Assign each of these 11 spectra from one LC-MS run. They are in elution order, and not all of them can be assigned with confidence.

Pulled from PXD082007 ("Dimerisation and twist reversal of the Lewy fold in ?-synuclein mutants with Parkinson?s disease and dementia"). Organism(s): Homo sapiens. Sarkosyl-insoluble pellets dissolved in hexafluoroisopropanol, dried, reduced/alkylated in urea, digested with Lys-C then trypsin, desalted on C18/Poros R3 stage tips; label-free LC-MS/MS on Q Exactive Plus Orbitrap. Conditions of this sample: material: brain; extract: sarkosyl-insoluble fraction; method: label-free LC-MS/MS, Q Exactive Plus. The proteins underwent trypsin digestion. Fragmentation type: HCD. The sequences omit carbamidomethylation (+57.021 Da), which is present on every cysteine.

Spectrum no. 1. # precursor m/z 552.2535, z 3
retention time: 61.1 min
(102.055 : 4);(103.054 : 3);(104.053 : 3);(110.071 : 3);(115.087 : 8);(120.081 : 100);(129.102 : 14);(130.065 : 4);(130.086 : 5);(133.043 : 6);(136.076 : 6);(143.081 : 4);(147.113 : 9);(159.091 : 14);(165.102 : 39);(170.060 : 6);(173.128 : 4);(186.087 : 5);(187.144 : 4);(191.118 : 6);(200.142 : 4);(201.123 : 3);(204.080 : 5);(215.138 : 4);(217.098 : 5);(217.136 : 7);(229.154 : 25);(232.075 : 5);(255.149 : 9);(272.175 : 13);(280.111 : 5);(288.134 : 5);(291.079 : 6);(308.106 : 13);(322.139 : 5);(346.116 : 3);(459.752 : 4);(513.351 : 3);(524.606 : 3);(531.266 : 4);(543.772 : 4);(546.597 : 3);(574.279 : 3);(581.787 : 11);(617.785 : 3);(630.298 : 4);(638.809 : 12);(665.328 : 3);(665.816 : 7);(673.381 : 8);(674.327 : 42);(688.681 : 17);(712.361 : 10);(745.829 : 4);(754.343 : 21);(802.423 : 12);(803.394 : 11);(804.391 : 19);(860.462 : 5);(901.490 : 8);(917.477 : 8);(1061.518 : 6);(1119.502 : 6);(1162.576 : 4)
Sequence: FCANTCVECRKPI (99%)
Modifications: only the fixed ones
Elemental formula: C68H111N21O21S3
Protein match: Four and a half LIM domains protein 1 (FHL1, Q13642)
Peak assignments: 120.081 is imm. F, 674.327 is y11(2+), 229.154 is y2, 754.343 is y12(2+), 308.106 is b2, 802.423 is y6, 638.809 is y10(2+), 581.787 is y9(2+), 901.490 is y7, 673.381 is y5, 665.816 is y11-NH3(2+), 133.043 is imm. C(cam), 1061.518 is y8, 186.087 is internal AN, 280.111 is a2, 232.075 is internal CA, 204.080 is internal CA-CO, 531.266 is y8(2+), 630.298 is y10-NH3(2+), 745.829 is y12-NH3(2+), 1162.576 is y9, 102.055 is imm. E, 574.279 is internal ECRK, 346.116 is internal CAN, 665.328 is y11-H2O(2+), 513.351 is y4

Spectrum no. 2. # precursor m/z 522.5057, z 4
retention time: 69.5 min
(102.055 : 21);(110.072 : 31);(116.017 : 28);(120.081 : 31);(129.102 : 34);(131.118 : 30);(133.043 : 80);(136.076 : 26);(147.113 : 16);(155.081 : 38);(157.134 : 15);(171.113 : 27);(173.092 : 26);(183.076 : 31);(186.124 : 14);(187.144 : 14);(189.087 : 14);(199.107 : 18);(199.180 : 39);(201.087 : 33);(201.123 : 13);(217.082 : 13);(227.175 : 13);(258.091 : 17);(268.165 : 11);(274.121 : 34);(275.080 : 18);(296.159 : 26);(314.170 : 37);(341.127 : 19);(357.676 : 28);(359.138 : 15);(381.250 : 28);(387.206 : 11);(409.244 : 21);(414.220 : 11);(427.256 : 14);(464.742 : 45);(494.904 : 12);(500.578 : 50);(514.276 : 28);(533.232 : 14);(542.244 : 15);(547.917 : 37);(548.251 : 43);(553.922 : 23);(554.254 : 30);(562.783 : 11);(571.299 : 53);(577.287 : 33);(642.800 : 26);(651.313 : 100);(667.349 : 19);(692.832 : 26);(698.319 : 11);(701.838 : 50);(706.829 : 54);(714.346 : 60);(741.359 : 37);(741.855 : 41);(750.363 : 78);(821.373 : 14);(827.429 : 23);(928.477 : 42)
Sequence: EALICPTCNVTIHNRCK selected as M+1 (99%)
Modifications: only the fixed ones
Elemental formula: C85H144N28O27S3
Protein match: Rho guanine nucleotide exchange factor 2 (ARHGEF2, Q92974)
Peak assignments: 651.313 is y10(2+), 133.043 is imm. C(cam), 750.363 is y12(2+), 714.346 is y5, 571.299 is y9(2+), 701.838 is y11(2+), 500.578 is y12(3+), 464.742 is y7(2+), 928.477 is y7, 741.855 is y12-NH3(2+), 199.180 is internal LI-CO, 741.359 is y12-H2O(2+), 314.170 is b3, 274.121 is internal IC, 129.102 is y1-H2O, 577.287 is y4, 201.087 is b2, 110.072 is imm. H, 183.076 is b2-H2O, 554.254 is y13(3+) 13C, 357.676 is y5(2+), 514.276 is y8(2+), 171.113 is internal PT-CO, 173.092 is a2, 296.159 is b3-H2O, 692.832 is y11-H2O(2+), 642.800 is y10-NH3(2+), 553.922 is y13(3+), 827.429 is y6, 409.244 is b4-H2O, 102.055 is a1, 341.127 is internal CPT-H2O, 199.107 is internal PT, 275.080 is internal CN, 258.091 is internal CP, 147.113 is y1, 359.138 is internal CPT, 821.373 is y13-H2O(2+), 427.256 is b4, 227.175 is internal LI, 201.123 is internal VT, 387.206 is internal LIC, 414.220 is y6(2+), 562.783 is y9-NH3(2+)

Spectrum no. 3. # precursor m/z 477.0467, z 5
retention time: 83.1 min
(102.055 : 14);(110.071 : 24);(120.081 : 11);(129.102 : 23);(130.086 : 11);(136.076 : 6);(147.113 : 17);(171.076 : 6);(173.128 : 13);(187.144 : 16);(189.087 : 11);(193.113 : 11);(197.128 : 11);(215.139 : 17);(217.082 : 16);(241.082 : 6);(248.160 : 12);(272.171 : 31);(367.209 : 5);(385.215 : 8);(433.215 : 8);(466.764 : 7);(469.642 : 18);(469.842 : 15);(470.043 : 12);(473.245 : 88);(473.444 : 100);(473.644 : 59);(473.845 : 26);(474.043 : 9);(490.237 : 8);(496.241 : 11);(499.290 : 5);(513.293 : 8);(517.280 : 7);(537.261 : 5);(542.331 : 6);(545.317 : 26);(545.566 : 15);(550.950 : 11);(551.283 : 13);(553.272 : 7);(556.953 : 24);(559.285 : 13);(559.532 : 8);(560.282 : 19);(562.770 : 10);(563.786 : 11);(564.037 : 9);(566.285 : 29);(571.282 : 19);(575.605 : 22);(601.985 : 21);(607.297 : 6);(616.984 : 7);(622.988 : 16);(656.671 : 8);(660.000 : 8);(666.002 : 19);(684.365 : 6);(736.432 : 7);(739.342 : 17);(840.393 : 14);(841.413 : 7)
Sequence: EEEERRIAEMGRPILGEHTK selected as M+1 (90%)
Modifications: none
Elemental formula: C99H166N32O34S
Protein match: Sodium/calcium exchanger 1 (SLC8A1, P32418)
Peak assignments: 473.444 is precursor-NH3(5+), 473.245 is precursor-H2O(5+), 473.644 is precursor-NH3(5+) 13C, 566.285 is b14(3+), 473.845 is precursor-NH3(5+) 13C2, 545.317 is y10-H2O(2+), 110.071 is imm. H, 129.102 is y1-H2O, 666.002 is b17(3+), 571.282 is y5, 147.113 is y1, 622.988 is b16(3+), 102.055 is a1, 248.160 is y2, 496.241 is b12(3+), 193.113 is y3(2+), 130.086 is y1-NH3, 562.770 is b9-H2O(2+), 474.043 is precursor-NH3(5+) 13C3, 385.215 is y3, 553.272 is y5-H2O, 684.365 is y6, 241.082 is b2-H2O, 367.209 is y3-H2O

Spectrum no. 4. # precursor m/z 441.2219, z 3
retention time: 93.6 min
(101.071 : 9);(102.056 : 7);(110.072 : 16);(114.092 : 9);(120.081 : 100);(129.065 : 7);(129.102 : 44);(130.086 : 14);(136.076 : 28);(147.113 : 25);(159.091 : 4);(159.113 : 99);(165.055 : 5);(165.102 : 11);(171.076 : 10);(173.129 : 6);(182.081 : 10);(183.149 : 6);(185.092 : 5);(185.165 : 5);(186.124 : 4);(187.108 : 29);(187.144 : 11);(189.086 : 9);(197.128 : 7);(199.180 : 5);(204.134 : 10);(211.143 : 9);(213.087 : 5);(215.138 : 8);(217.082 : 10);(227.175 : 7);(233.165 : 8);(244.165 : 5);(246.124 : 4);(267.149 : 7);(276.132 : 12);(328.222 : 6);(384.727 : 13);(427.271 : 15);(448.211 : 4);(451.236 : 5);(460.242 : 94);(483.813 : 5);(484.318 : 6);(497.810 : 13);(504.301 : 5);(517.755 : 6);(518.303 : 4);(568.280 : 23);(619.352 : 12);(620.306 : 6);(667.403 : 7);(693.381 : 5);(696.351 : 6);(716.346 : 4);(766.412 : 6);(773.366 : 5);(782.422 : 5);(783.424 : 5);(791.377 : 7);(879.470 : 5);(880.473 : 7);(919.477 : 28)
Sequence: SVTDPERFWGK (99%)
Modifications: none
Elemental formula: C60H88N16O18
Protein match: Acyl-CoA synthetase short-chain family member 3, mitochondrial (ACSS3, Q9H6R3)
Peak assignments: 120.081 is imm. F, 159.113 is a2, 460.242 is y7(2+), 129.102 is y1-H2O, 187.108 is b2, 919.477 is y7, 147.113 is y1, 568.280 is y9(2+), 130.086 is y1-NH3, 204.134 is y2, 217.082 is internal TD, 189.086 is internal TD-CO, 102.056 is imm. E, 517.755 is y8(2+), 185.092 is internal DP-CO, 451.236 is y7-H2O(2+), 773.366 is internal PERFWG, 693.381 is y5, 213.087 is internal DP, 186.124 is y2-H2O, 159.091 is imm. W, 716.346 is internal PERFW

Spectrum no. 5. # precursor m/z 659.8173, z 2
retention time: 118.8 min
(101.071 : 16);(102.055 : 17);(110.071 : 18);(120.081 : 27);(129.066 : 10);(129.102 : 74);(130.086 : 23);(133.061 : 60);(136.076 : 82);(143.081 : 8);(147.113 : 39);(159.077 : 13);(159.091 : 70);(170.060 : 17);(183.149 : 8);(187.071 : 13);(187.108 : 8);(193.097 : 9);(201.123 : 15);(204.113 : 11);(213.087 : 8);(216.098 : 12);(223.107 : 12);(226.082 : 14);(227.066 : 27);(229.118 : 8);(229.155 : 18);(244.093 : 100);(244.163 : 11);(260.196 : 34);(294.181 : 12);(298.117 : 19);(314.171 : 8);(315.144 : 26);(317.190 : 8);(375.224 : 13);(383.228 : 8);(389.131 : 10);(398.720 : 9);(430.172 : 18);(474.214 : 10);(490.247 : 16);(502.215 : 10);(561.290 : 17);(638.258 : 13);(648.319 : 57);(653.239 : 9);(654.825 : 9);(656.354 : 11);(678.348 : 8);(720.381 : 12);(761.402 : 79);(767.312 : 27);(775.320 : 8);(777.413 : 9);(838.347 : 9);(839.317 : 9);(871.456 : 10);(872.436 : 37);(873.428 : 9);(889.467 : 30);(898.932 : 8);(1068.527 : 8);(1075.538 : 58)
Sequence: N[Deamidated]QWQLSADDLK (95%); or NQ[Deamidated]WQLSADDLK (5%)
The peaks do not settle the modification site.
Modifications: deamidation on N1
Elemental formula: C57H87N15O21
Protein match: 2',3'-cyclic-nucleotide 3'-phosphodiesterase (CNP, P09543)
Peak assignments, taking the likeliest candidate: 244.093 is b2, 761.402 is y7, 129.102 is y1-H2O, 159.091 is imm. W, 1075.538 is y9, 648.319 is y6, 147.113 is y1, 872.436 is y8-NH3, 260.196 is y2, 889.467 is y8, 227.066 is b2-NH3, 315.144 is internal QW, 130.086 is y1-NH3, 430.172 is b3, 561.290 is y5, 490.247 is y4, 101.071 is imm. Q, 201.123 is internal LS, 226.082 is b2-H2O, 375.224 is y3, 187.071 is internal AD, 159.077 is internal SA, 216.098 is a2, 389.131 is internal SADD, 871.456 is y8-H2O, 229.118 is internal DL

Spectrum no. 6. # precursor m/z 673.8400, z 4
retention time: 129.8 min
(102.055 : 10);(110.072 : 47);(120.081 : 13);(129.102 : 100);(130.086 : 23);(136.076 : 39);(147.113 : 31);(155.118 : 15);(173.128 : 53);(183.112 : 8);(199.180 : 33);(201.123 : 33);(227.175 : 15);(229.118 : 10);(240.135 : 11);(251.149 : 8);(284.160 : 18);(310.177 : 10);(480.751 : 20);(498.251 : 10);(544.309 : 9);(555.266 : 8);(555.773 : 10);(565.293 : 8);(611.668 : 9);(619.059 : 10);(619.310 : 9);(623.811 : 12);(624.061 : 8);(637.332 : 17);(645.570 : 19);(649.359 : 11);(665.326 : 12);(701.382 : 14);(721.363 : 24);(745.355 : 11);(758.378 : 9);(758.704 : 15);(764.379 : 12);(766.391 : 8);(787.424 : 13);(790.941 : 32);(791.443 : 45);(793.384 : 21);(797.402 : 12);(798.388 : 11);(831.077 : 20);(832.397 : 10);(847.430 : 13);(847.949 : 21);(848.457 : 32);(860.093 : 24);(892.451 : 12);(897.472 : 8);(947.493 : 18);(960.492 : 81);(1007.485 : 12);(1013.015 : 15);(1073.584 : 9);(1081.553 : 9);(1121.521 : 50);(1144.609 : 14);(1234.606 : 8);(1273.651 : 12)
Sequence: LSTVEHMTVYEKEAIPSRFYYK selected as M+1 (99%)
Modifications: none
Elemental formula: C124H187N29O36S
Protein match: Glycerophosphocholine cholinephosphodiesterase ENPP6 (ENPP6, Q6UWR7)
Peak assignments: 129.102 is y1-H2O, 960.492 is y7, 173.128 is a2, 110.072 is imm. H, 136.076 is imm. Y, 201.123 is b2, 147.113 is y1, 860.093 is y21(3+), 721.363 is y17(3+), 130.086 is y1-NH3, 831.077 is y20(3+), 480.751 is y7(2+), 947.493 is y15(2+), 284.160 is b3-H2O, 637.332 is y10(2+), 1013.015 is y16(2+), 1144.609 is y9, 701.382 is y11(2+), 847.430 is y13(2+), 120.081 is imm. F, 764.379 is y18(3+), 1273.651 is y10, 797.402 is y19(3+), 798.388 is b7, 229.118 is internal VE, 310.177 is y2, 102.055 is imm. E, 1073.584 is y8, 1081.553 is y17(2+), 565.293 is y13(3+), 183.112 is b2-H2O

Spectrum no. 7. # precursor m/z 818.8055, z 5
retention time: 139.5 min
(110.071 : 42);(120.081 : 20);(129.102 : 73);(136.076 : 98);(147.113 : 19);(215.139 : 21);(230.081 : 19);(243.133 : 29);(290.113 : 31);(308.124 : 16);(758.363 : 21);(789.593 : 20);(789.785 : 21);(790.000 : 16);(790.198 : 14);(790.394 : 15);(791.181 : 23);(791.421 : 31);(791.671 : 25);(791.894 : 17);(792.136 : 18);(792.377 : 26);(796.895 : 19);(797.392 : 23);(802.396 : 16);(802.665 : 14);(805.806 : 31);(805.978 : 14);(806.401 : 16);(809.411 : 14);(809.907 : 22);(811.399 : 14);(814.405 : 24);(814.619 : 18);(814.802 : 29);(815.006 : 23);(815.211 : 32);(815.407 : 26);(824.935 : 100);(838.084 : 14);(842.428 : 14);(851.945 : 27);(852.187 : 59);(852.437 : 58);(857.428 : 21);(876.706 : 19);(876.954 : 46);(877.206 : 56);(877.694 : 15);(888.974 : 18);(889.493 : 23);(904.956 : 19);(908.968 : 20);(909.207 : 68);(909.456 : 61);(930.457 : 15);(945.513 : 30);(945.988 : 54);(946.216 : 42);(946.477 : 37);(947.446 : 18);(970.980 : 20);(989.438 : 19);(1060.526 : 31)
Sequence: GSYM[Oxidation]EVEDNRSQVETDDLILKPGVVHVIDVDRGEEK selected as M+3 (55%)
Peak assignments: 824.935 is y15(2+), 136.076 is imm. Y, 129.102 is y1-H2O, 110.071 is imm. H, 815.211 is precursor-NH3(5+) 13C2, 1060.526 is y9, 290.113 is b3-H2O, 814.802 is precursor-NH3(5+), 815.407 is precursor-NH3(5+) 13C3, 814.405 is y7-H2O, 815.006 is precursor-NH3(5+) 13C, 147.113 is y1, 947.446 is y8, 308.124 is b3

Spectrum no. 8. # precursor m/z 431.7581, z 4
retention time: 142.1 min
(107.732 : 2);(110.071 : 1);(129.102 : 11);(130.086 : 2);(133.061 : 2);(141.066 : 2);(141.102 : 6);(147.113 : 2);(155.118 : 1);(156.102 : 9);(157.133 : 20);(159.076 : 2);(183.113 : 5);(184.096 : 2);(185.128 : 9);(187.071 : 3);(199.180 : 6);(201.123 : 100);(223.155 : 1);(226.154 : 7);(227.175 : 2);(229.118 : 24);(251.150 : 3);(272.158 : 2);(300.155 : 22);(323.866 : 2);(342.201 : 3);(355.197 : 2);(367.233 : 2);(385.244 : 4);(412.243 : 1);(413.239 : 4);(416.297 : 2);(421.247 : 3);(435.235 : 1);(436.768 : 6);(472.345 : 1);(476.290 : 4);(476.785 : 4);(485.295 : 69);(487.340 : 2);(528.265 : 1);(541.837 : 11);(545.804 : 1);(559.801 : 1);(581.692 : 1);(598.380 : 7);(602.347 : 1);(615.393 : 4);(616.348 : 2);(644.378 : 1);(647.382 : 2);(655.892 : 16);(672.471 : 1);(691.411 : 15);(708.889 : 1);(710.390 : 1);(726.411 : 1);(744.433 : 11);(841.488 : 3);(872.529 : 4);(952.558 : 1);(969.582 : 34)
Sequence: DILADLIPKEQARIK selected as M+1 (99%)
Modifications: none
Elemental formula: C77H135N21O23
Protein match: Citrate synthase, mitochondrial (CS, O75390)
Peak assignments: 201.123 is a2, 485.295 is y8(2+), 969.582 is y8, 229.118 is b2, 300.155 is internal LAD, 157.133 is internal LA-CO, 655.892 is y11(2+), 691.411 is y12(2+), 744.433 is y6, 129.102 is y1-H2O, 541.837 is y9(2+), 185.128 is internal LA, 226.154 is internal PK, 598.380 is y10(2+), 199.180 is internal IL-CO, 436.768 is y7(2+), 872.529 is y7, 615.393 is y5, 476.785 is y8-NH3(2+), 385.244 is a4, 413.239 is b4, 476.290 is y8-H2O(2+), 187.071 is internal AD, 342.201 is b3, 227.175 is internal IL, 147.113 is y1, 355.197 is internal PKE, 416.297 is y3, 323.866 is y8(3+), 487.340 is y4, 647.382 is y11-NH3(2+), 130.086 is y1-NH3, 159.076 is internal AD-CO, 528.265 is b5, 952.558 is y8-NH3, 710.390 is internal PKEQAR

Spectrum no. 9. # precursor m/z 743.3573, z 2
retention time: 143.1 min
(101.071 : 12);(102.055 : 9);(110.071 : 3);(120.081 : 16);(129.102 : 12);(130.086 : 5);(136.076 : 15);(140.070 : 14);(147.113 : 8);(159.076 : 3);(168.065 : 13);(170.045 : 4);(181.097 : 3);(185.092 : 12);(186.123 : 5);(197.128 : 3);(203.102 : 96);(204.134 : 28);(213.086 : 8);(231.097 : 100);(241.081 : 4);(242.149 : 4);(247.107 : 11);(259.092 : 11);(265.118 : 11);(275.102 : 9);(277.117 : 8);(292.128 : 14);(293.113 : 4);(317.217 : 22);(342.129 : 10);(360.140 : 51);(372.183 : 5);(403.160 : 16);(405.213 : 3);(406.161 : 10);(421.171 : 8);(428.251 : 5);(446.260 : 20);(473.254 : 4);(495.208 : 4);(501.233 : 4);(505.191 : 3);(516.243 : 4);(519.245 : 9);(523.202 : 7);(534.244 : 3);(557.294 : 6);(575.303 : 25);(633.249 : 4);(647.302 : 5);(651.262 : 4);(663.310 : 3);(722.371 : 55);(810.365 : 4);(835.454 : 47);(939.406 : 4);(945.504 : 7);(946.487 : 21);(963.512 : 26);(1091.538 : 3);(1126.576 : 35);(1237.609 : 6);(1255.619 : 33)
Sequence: TEEYQLFEELGK (99%)
Modifications: none
Elemental formula: C67H100N14O24
Protein match: Calcium/calmodulin-dependent protein kinase type II subunit alpha (CAMK2A, Q9UQM7)
Peak assignments: 231.097 is b2, 203.102 is a2, 722.371 is y6, 360.140 is b3, 835.454 is y7, 1126.576 is y9, 1255.619 is y10, 204.134 is y2, 963.512 is y8, 575.303 is y5, 317.217 is y3, 946.487 is y8-NH3, 446.260 is y4, 403.160 is internal EYQ-H2O, 120.081 is imm. F, 136.076 is imm. Y, 292.128 is internal YQ, 101.071 is imm. Q, 129.102 is y1-H2O, 259.092 is internal EE, 265.118 is internal EY-CO, 406.161 is internal FEE, 342.129 is b3-H2O, 519.245 is internal LFEE, 102.055 is imm. E, 275.102 is internal EY-H2O, 213.086 is b2-H2O, 147.113 is y1, 421.171 is internal EYQ, 277.117 is internal FE, 523.202 is b4, 945.504 is y8-H2O, 557.294 is y5-H2O, 1237.609 is y10-H2O, 186.123 is y2-H2O, 428.251 is y4-H2O, 130.086 is y1-NH3, 241.081 is internal EE-H2O, 495.208 is a4, 633.249 is b5-H2O, 242.149 is internal QL, 293.113 is internal EY, 651.262 is b5, 473.254 is y8-H2O(2+), 505.191 is b4-H2O, 405.213 is internal YQL

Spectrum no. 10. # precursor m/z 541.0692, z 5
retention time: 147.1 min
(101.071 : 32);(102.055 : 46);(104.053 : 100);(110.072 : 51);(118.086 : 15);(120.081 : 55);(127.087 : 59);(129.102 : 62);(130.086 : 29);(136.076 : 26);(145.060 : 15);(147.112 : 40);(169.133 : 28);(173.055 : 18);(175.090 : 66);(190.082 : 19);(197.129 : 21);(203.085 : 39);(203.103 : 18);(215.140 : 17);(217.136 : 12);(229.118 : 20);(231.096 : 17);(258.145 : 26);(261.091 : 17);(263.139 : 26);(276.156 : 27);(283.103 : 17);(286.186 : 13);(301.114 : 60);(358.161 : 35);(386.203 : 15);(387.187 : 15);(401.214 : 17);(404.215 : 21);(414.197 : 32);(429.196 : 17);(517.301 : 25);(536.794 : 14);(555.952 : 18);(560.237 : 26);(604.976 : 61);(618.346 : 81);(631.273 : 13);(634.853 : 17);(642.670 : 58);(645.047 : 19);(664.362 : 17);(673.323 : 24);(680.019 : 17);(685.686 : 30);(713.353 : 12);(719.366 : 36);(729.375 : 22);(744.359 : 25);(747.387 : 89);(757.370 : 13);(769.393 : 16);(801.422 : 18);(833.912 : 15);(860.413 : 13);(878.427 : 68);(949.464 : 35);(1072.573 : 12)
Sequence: DGQLMTELFNRLESQHHFQIEK selected as M+1 (85%); or DGQLMTELFN[Deamidated]RLESQHHFQIEK (5%)
Either deamidation, or the instrument picked a heavier isotope.
Modifications: none
Elemental formula: C118H182N34O37S
Protein match: Threonine synthase-like 1 (THNSL1, Q8IYQ7)
Peak assignments, taking the likeliest candidate: 104.053 is imm. M, 129.102 is y1-H2O, 604.976 is y14(3+), 301.114 is b3, 642.670 is y15(3+), 120.081 is imm. F, 110.072 is imm. H, 102.055 is imm. E, 147.112 is y1, 719.366 is y17(3+), 414.197 is b4, 101.071 is imm. Q, 685.686 is y16(3+), 130.086 is y1-NH3, 276.156 is y2, 258.145 is y2-H2O, 517.301 is y4, 173.055 is b2, 801.422 is y6, 555.952 is y13(3+), 664.362 is y5, 401.214 is y6(2+), 283.103 is b3-H2O, 386.203 is a4, 145.060 is a2

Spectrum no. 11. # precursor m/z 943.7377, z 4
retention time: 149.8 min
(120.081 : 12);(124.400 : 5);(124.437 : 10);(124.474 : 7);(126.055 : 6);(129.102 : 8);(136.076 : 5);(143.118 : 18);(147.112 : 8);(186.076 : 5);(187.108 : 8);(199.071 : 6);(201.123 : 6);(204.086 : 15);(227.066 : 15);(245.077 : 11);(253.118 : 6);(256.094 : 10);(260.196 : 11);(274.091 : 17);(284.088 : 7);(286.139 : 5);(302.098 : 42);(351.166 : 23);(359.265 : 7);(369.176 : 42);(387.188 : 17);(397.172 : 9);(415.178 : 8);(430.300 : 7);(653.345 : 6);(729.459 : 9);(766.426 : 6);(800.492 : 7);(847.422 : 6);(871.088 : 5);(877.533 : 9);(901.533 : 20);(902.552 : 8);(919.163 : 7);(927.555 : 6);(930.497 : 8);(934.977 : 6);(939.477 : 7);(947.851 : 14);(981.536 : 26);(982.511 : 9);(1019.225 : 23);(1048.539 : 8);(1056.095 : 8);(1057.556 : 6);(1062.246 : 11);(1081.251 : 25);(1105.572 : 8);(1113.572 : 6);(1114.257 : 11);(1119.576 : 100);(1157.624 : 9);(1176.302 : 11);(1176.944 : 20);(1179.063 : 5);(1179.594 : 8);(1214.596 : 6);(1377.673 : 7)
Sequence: EN[Deamidated]GINGELTSADRETAEEVSARIVQVVTAEAVAVLK selected as M+2 (90%)
Modifications: deamidation on N2
Elemental formula: C159H269N45O60
Protein match: Microtubule-associated protein 2 (MAP2, P11137)
Peak assignments: 302.098 is b3, 981.536 is y28(3+), 1081.251 is y31(3+), 1019.225 is y29(3+), 901.533 is y9, 387.188 is a4, 227.066 is b2-H2O, 947.851 is y27(3+), 1062.246 is y30(3+), 260.196 is y2, 245.077 is b2, 397.172 is b4-H2O, 729.459 is y7, 877.533 is y17(2+), 147.112 is y1, 415.178 is b4, 129.102 is y1-H2O, 1056.095 is y20(2+), 800.492 is y8, 359.265 is y3, 430.300 is y4, 284.088 is b3-H2O, 286.139 is internal N[Deamidated]GI